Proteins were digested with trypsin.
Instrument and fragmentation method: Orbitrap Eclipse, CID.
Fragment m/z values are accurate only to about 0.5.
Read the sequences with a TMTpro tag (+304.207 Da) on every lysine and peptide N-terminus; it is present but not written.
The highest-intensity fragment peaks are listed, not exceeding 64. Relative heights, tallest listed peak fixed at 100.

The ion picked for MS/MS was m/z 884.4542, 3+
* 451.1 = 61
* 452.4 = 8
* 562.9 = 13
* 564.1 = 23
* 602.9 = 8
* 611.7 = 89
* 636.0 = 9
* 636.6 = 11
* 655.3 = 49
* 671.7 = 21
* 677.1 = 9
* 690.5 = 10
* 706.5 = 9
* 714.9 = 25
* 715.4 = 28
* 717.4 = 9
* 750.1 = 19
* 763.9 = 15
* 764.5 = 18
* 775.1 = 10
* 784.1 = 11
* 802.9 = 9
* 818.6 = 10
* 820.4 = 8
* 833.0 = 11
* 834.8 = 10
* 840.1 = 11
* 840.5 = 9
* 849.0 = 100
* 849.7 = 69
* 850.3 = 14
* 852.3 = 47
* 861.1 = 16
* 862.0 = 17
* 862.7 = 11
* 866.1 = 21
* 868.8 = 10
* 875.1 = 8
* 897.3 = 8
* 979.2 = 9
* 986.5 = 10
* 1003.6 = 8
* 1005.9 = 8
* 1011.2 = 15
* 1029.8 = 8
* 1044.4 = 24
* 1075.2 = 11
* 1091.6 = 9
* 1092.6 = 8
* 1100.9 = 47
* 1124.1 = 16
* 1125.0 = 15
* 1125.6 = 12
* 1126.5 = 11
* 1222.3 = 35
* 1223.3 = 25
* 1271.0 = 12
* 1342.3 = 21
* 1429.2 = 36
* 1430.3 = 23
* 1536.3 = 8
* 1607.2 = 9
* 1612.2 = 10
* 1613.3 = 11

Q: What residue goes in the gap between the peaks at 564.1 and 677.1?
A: The gap equals 113.0 and corresponds to leucine or isoleucine (L/I), which has a residue mass of 113.1.

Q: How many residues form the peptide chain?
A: Residues: 18.

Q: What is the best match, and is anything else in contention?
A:
* SNYDLNLM(+15.99)ASPGDEM(+15.99)LIK | near certain

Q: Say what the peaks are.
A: 611.7 is y8++ | 849.7 is b13++ | 451.1 is y1+ | 655.3 is y9++ | 1100.9 is b17++ | 1429.2 is b10+ | 1222.3 is y8+ | 715.4 is b10++ | 1223.3 is y8+ isotope | 1044.4 is b16++ | 1430.3 is b10+ isotope | 564.1 is y2+ | 671.7 is b9++ | 1342.3 is b9+ | 764.5 is y11++ | 1124.1 is b7+ | 1011.2 is b6+ | 784.1 is b4+ | 868.8 is y13-H2O++ | 690.5 is y10++ | 677.1 is y3+ | 897.3 is b5+

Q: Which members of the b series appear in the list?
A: b4, b5, b6, b7, b9, b10, b13, b16 and b17.

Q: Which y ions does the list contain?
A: y1, y2, y3, y8, y9, y10 and y11.